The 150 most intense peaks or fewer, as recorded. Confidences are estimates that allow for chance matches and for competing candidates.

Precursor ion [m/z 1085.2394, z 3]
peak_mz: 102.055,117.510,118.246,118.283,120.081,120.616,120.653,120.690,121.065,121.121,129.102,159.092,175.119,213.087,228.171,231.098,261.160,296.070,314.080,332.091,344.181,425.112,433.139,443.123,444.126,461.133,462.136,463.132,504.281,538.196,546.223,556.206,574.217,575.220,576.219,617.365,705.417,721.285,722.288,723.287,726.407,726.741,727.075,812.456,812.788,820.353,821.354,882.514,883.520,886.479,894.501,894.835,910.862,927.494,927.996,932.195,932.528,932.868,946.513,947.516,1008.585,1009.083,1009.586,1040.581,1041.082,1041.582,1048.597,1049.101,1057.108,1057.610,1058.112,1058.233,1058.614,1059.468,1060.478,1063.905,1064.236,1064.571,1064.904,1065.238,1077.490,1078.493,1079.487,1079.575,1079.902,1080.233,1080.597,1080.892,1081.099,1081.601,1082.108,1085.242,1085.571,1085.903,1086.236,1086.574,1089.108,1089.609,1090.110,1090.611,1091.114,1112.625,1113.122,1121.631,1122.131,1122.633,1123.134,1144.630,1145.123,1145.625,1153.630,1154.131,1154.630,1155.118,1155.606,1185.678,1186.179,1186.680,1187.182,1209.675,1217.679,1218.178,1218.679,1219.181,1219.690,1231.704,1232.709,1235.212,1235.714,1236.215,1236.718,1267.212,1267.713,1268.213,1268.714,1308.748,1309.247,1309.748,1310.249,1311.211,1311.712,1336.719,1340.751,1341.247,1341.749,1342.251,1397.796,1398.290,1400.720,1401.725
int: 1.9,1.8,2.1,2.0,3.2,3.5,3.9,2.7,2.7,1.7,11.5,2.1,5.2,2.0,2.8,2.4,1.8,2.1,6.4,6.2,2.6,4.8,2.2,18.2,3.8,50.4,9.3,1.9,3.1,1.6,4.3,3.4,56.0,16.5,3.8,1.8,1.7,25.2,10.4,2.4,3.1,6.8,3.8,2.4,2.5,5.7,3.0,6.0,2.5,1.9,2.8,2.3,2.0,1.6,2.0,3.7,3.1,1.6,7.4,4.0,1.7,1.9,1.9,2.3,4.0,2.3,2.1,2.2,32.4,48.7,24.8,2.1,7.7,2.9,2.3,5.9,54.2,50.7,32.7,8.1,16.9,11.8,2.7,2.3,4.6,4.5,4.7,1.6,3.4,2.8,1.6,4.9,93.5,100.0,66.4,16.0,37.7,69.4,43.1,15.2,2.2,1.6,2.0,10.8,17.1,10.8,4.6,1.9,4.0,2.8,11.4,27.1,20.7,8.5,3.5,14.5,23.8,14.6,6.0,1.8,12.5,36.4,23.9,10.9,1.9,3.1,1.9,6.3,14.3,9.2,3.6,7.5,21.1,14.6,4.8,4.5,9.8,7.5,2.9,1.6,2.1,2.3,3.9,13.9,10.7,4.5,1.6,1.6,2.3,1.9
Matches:
  C[+39.9949]STELFVKEPPVLITRPLEDQLVM[+15.9949]VGQR - 40%
Interpreted peaks:
102.055,immonium E
120.081,immonium F
175.119,y1
314.080,b3-H2O
332.091,b3
344.181,internal TEL
433.139,a4
443.123,b4-H2O
444.126,b4-H2O isotope
461.133,b4
462.136,b4 isotope
504.281,internal FVKE
546.223,a5
556.206,b5-H2O
574.217,b5
575.220,b5 isotope
576.219,b5 2nd isotope
721.285,b6
722.288,b6 isotope
723.287,b6 2nd isotope
820.353,b7
821.354,b7 isotope
882.514,y8-CH4SO
883.520,y8-CH4SO isotope
927.494,b16++
927.996,b16++ isotope
946.513,y8
947.516,y8 isotope
1008.585,y18-CH4SO++
1009.083,y18-CH4SO++ isotope
1009.586,y18-CH4SO++ 2nd isotope
1040.581,y18++
1041.082,y18++ isotope
1041.582,y18++ 2nd isotope
1057.108,y19-CH4SO++
1057.610,y19-CH4SO++ isotope
1058.112,y19-CH4SO++ 2nd isotope
1058.614,y19-CH4SO++ 3rd isotope
1063.905,precursor-CH4SO+++
1077.490,b9
1078.493,b9 isotope
1080.597,y19-NH3++
1081.099,y19-NH3++ isotope
1081.601,y19-NH3++ 2nd isotope
1082.108,y19-NH3++ 3rd isotope
1085.242,precursor+++
1089.108,y19++
1089.609,y19++ isotope
1090.110,y19++ 2nd isotope
1090.611,y19++ 3rd isotope
1121.631,y20-CH4SO++
1122.131,y20-CH4SO++ isotope
1122.633,y20-CH4SO++ 2nd isotope
1123.134,y20-CH4SO++ 3rd isotope
1144.630,y20-H2O++
1145.123,y20-NH3++
1145.625,y20-NH3++ isotope
1153.630,y20++
1154.131,y20++ isotope
1154.630,y20++ 2nd isotope
1185.678,y21-CH4SO++
1186.179,y21-CH4SO++ isotope
1186.680,y21-CH4SO++ 2nd isotope
1187.182,y21-CH4SO++ 3rd isotope
1217.679,y21++
1235.212,y22-CH4SO++
1235.714,y22-CH4SO++ isotope
1236.215,y22-CH4SO++ 2nd isotope
1236.718,y22-CH4SO++ 3rd isotope
1267.212,y22++
1267.713,y22++ isotope
1268.213,y22++ 2nd isotope
1268.714,y22++ 3rd isotope
1308.748,y23-CH4SO++
1309.247,y23-CH4SO++ isotope
1309.748,y23-CH4SO++ 2nd isotope
1310.249,y23-CH4SO++ 3rd isotope
1336.719,y12-CH4SO
1340.751,y23++
1400.720,y12
1401.725,y12 isotope

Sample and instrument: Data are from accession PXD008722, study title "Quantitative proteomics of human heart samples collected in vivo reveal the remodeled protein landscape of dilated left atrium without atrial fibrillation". The sample derives from Homo sapiens. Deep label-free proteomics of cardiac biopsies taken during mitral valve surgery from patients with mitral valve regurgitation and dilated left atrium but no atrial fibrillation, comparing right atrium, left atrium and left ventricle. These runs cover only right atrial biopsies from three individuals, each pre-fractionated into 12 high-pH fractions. Sample details: material: right atrium biopsy; clinical group: mitral valve regurgitation; fraction: 5. Enzymatic digestion was performed using trypsin. Instrument: Q Exactive; fragmentation: HCD.